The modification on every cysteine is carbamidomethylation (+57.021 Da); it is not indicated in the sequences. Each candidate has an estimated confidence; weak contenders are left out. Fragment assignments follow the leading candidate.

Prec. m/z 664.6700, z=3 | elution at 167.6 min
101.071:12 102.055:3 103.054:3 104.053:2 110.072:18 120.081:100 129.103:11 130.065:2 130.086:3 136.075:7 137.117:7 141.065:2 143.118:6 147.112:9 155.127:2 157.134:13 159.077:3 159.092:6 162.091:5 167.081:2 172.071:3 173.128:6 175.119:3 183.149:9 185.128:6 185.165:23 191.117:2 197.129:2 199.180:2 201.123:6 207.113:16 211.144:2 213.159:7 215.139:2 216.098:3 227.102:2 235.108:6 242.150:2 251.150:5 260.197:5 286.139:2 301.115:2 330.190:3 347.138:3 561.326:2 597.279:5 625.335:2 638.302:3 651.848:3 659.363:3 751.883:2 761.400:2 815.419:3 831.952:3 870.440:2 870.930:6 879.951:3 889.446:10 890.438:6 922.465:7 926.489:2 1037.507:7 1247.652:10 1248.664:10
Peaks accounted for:
Imm-Q: 101.071
Imm-E: 102.055
Imm-M: 104.053
Imm-H: 110.072
Imm-F: 120.081
y_1-H2O: 129.103
y_1-NH3: 130.086
int AS-H2O: 141.065
y_1: 147.112
int AS: 159.077
int PI-CO: 183.149
int VI-CO: 185.165
a_2: 207.113
int PI: 211.144
int VI: 213.159
int SQ: 216.098
b_2: 235.108
int LH: 251.150
y_2: 260.197
int SQM: 347.138
y_5: 561.326
y_7: 761.400
y_15-NH3 2+: 870.440
y_8: 890.438
y_16 2+: 922.465
y_9: 1037.507
y_11: 1247.652
y_11 13C: 1248.664
Potential peptides:
#1 FSQMLHPIFEEASDVIK at M+1 (90%)
Modifications: none
Elemental formula: C91H139N21O27S
Calculated mass: 1989.9870 Da
Matched intensity: 67%
Cleavages seen: 9 of 16
Stretches of unproven order: Q3-H6, P7-I8, E11-A12, S13-V15

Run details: Source species: Homo sapiens. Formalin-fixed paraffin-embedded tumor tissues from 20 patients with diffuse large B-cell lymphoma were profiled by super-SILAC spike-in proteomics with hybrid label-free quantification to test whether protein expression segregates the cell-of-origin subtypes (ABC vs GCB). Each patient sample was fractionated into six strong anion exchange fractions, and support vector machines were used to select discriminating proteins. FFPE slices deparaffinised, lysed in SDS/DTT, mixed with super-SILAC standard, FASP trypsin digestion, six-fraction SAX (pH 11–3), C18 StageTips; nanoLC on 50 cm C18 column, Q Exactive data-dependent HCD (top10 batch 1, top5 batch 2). Sample details: material: formalin-fixed paraffin-embedded tumor tissue; clinical group: diffuse large B-cell lymphoma; mixed: patient tumor and super-SILAC cell line standard; extract: tryptic peptides, strong anion exchange fractionation. Peptides were generated by digestion with trypsin. Note that fragmentation was by HCD.